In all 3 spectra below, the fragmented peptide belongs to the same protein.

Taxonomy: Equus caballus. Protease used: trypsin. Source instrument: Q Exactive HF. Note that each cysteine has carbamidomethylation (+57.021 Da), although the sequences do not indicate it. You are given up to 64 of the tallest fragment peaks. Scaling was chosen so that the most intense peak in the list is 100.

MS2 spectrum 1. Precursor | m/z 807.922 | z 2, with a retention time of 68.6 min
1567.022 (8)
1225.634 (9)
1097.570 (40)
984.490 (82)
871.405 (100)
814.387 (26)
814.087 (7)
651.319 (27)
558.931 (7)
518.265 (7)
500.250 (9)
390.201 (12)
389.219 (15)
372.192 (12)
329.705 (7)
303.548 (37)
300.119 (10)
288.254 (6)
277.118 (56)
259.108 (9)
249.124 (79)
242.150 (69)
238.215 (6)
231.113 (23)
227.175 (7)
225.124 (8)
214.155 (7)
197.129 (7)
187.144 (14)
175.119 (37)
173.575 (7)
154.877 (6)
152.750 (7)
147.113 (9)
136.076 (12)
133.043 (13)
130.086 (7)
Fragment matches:
* 175.119 = y1
* 651.319 = y5
* 814.387 = y6
* 871.405 = y7
* 984.490 = y8
* 1097.570 = y9
* 1225.634 = y10
* 277.118 = b2
* 390.201 = b3
* 518.265 = b4
* 259.108 = b2-H2O
* 372.192 = b3-H2O
* 500.250 = b4-H2O
* 249.124 = a2
* 214.155 = internal LQ-CO
* 227.175 = internal LI
* 242.150 = internal LQ
* 389.219 = internal FLQ
* 136.076 = imm. Y
Putative peptide: EFLQLIGYSNFQR
Confidence: confident, 99%

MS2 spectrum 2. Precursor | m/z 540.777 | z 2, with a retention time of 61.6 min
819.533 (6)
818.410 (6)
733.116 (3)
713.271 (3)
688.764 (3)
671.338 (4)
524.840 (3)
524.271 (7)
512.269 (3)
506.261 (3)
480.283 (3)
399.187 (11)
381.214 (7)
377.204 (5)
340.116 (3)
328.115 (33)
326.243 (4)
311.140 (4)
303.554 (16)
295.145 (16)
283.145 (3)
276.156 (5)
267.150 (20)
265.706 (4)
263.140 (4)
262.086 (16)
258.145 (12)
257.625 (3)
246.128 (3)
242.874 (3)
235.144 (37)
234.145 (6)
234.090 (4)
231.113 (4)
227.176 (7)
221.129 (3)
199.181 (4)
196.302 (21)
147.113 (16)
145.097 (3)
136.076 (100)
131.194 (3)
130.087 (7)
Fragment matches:
* 147.113 = y1
* 276.156 = y2
* 377.204 = y3
* 524.271 = y4
* 671.338 = y5
* 818.410 = y6
* 263.140 = b2
* 130.087 = y1-NH3
* 258.145 = y2-H2O
* 506.261 = y4-H2O
* 235.144 = a2
* 267.150 = internal FF-CO
* 283.145 = internal YF-CO
* 295.145 = internal FF
* 311.140 = internal YF
* 136.076 = imm. Y
Putative peptide: VYFFFTEK
Confidence: confident, 99%

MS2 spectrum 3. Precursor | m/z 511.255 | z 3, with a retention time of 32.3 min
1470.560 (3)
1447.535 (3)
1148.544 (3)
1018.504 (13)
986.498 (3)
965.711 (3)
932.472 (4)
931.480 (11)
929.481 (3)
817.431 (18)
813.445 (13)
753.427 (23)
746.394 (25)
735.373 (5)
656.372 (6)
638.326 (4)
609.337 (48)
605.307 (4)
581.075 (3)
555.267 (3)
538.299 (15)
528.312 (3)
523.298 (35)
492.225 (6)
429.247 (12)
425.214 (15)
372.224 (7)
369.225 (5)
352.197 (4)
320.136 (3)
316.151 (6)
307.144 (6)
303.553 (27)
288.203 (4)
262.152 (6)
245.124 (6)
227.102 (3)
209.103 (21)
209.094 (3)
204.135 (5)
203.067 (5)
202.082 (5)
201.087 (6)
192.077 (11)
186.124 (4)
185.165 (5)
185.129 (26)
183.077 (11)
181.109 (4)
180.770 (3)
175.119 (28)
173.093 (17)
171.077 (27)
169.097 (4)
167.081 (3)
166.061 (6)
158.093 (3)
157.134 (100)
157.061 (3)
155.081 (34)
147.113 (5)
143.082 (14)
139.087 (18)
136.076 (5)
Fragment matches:
* 175.119 = y1
* 262.152 = y2
* 425.214 = y3
* 538.299 = y4
* 609.337 = y5
* 746.394 = y6
* 817.431 = y7
* 931.480 = y8
* 1018.504 = y9
* 185.129 = b2
* 158.093 = y1-NH3
* 245.124 = y2-NH3
* 157.134 = a2
* 173.093 = internal EA-CO
* 181.109 = internal AH-CO
* 183.077 = internal EA-H2O
* 201.087 = internal EA
* 202.082 = internal SN
* 209.103 = internal AH
* 136.076 = imm. Y
Putative peptide: ALEAESNAHAIYSR
Confidence: confident, 99%

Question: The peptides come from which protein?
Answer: Semaphorin 3E (SEMA3E, F7DIP3).

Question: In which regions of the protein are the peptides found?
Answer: VYFFFTEK (283-290), ALEAESNAHAIYSR (291-304), EFLQLIGYSNFQR (752-764).

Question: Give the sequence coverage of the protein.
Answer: 35 of its 815 residues (4%).